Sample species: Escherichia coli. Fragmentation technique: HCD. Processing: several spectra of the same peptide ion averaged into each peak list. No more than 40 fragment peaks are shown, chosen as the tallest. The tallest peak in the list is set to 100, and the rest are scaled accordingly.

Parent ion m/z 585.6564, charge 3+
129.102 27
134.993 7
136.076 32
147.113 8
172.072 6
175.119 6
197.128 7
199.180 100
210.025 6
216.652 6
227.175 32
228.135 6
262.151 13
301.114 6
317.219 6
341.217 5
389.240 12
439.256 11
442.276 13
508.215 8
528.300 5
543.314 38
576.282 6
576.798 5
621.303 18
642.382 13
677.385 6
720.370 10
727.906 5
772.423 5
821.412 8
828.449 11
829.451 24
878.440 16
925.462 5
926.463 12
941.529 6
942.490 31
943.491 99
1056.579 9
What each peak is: 175.119 -> y(1) +R; 442.276 -> y(4) +PGL; 677.385 -> y(12)²⁺; 727.906 -> y(13)²⁺ +T; 528.300 -> y(14)³⁺ +K
Leading candidate: GDKTWLINGEAKPGLR (confidence 90%)
Modified residues: none | Formula: C78H127N23O23 | Cleavages seen: 5 of 15 | Organism: Escherichia coli | Stretches of unproven order: G1-D2, W5-K12, P13-L15